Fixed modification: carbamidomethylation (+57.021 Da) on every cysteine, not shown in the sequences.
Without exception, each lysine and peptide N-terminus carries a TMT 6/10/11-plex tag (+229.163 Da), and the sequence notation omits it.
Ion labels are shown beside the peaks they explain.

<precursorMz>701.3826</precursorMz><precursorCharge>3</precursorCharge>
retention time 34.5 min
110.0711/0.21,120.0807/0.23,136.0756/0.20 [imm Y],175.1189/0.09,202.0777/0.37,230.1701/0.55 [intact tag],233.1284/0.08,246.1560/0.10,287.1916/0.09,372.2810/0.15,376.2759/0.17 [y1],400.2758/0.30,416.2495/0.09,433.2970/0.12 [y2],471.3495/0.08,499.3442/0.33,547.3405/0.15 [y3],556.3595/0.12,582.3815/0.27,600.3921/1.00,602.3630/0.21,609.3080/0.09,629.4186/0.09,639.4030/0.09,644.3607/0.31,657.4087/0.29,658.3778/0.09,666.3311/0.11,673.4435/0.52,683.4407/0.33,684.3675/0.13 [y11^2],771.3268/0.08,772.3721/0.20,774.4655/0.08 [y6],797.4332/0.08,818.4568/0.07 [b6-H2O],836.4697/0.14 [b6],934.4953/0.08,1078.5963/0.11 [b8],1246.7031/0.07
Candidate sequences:
1. YLAGTTLEYSGGLNGK | 0.85
Elemental formula: C89[13C]8H154N20[15N]2O29
Theoretical neutral mass: 2101.1461 Da
Mass error: -9.6 ppm
Matched intensity: 22%
Bonds covered: 7 of 15
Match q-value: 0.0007
Precursor neutral mass: 2101.126 Da

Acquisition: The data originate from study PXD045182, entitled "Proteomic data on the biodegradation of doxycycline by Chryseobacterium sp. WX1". Taxon: Chryseobacterium sp. P567. A doxycycline-degrading bacterium, Chryseobacterium sp. WX1, was studied to understand the molecular basis of doxycycline degradation. Cells were grown in triplicate in degradation medium with or without doxycycline (50 mg/L) for 24 h, and proteomes were compared by TMT-labelled quantitative proteomics, with the pooled TMT sample fractionated into 14 runs. Experimental condition: strain: WX1; material: cells; time: 24 h; medium: doxycycline degradation medium. Proteolysis was carried out with trypsin. Instrument: Orbitrap Exploris 480 (fragmentation by HCD).